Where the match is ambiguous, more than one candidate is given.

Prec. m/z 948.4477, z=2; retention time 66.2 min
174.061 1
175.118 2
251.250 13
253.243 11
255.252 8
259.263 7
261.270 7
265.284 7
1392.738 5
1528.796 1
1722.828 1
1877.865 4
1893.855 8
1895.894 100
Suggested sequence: (+42.01)-MSQDQGEK(+304.21)ENPMR
Probability correct: 90%
Modifications: acetylation on the N-terminus and a TMTpro tag on K8
Chemical formula: C70[13C]7H127N21[15N]2O28S2
Monoisotopic mass: 1894.8838 Da
Error: -1.5 ppm
Backbone bonds with an ion: 3 of 12
Observed mass: 1894.881 Da
Order taken from the database: S2-D4, Q5-M12
Annotated peaks: y1 (175.118); y9 (1392.738); y12 (1722.828); b1 (174.061); prec (1895.894)

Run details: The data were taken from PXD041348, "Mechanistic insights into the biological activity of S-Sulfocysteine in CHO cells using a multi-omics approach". The material is from Cricetulus griseus. Conditions of this sample: run type: fraction series; strain: CHO-K1 GS; material: cells; extract: tryptic peptides, high pH reversed-phase fraction; fraction: fraction 1. The proteins underwent trypsin digestion. The instrument in this experiment was timsTOF Pro.